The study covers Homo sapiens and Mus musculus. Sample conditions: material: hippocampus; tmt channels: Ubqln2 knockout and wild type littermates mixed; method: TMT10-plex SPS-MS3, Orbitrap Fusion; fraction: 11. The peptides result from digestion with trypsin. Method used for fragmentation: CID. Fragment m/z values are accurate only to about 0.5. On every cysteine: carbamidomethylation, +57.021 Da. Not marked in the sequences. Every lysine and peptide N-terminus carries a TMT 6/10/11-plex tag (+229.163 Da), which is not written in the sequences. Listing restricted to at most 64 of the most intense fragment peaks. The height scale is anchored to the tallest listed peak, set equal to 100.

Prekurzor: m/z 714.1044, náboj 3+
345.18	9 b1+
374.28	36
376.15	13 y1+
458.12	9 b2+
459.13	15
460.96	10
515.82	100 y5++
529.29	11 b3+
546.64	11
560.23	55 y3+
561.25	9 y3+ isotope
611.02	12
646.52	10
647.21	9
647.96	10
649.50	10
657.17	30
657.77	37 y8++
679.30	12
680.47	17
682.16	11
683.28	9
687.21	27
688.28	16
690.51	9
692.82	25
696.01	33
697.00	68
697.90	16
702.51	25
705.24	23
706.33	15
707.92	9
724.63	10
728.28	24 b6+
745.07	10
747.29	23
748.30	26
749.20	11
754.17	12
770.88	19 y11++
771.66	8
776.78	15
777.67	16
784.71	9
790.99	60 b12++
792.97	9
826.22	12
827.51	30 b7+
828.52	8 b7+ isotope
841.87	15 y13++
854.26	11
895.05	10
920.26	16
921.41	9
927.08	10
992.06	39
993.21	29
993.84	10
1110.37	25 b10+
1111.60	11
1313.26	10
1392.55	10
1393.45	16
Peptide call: DLAAGAVPAN[+0.9840]LKPSK
Chance of being right: 0.98
Modifications: deamidation on N10
Chemical formula: C88[13C]12H169N20[15N]3O27
Theoretical neutral mass: 2139.2872 Da
Precursor mass error: +2.0 ppm
Intensity explained: 34%
Backbone bonds with an ion: 9 of 14
Protein: Microtubule-associated protein 1A (Map1a, Q9QYR6)
Protein's organism: Mus musculus
Observed mass: 2139.291 Da
Order not fixed by the main ion series: G5-A6, P8-N10, L11-K12, P13-S14